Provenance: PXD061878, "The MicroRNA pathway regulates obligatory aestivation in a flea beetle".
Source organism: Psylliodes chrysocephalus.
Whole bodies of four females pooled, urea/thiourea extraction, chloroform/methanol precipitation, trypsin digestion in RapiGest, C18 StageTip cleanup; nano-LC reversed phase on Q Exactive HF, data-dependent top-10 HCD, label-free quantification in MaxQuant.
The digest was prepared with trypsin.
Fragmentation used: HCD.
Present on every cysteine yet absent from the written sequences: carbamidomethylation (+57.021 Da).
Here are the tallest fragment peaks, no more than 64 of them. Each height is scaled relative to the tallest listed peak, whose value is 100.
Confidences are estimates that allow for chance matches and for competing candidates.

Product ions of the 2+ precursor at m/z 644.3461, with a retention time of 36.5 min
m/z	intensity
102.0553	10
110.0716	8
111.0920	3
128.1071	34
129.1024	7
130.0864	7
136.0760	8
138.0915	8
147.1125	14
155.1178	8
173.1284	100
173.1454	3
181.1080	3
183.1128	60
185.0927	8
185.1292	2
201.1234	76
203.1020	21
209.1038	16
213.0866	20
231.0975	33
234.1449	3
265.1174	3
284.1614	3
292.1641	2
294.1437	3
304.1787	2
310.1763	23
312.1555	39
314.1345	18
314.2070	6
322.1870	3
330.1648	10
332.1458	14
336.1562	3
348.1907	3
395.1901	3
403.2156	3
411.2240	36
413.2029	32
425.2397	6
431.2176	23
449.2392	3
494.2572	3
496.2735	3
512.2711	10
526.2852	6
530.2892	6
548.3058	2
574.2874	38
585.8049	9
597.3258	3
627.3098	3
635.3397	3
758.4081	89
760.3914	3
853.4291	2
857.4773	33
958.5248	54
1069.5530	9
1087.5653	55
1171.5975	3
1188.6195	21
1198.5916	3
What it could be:
- VTETVLAYTYK [0.99]
Mods: none | Chemical formula: C60H94N12O19 | Theoretical neutral mass: 1286.6758 Da | Intensity explained: 86% | Cleavages seen: 9 of 10 | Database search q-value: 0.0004 | Precursor neutral mass: 1286.678 Da | Order taken from the database: L6-A7
Peak identities: 102.0553 -> immonium E, 129.1024 -> y(1)-H2O, 130.0864 -> y(1)-NH3, 136.0760 -> immonium Y, 147.1125 -> y(1), 173.1284 -> a(2), 183.1128 -> b(2)-H2O, 185.1292 -> int(LA), 201.1234 -> b(2), 203.1020 -> int(TE-CO), 213.0866 -> int(TE-H2O), 231.0975 -> int(TE), 265.1174 -> int(YT), 292.1641 -> y(2)-H2O, 310.1763 -> y(2), 312.1555 -> b(3)-H2O, 314.1345 -> int(TET-H2O), 314.2070 -> int(TVL), 330.1648 -> b(3), 332.1458 -> int(TET), 336.1562 -> int(AYT), 348.1907 -> int(LAY), 403.2156 -> a(4), 411.2240 -> y(3), 413.2029 -> b(4)-H2O, 431.2176 -> b(4), 449.2392 -> int(LAYT), 512.2711 -> b(5)-H2O, 574.2874 -> y(4), 585.8049 -> y(10)-H2O^2, 627.3098 -> y(5)-H2O, 635.3397 -> parent-H2O^2, 758.4081 -> y(6), 857.4773 -> y(7), 958.5248 -> y(8), 1069.5530 -> y(9)-H2O, 1087.5653 -> y(9), 1171.5975 -> y(10)-NH3, 1188.6195 -> y(10)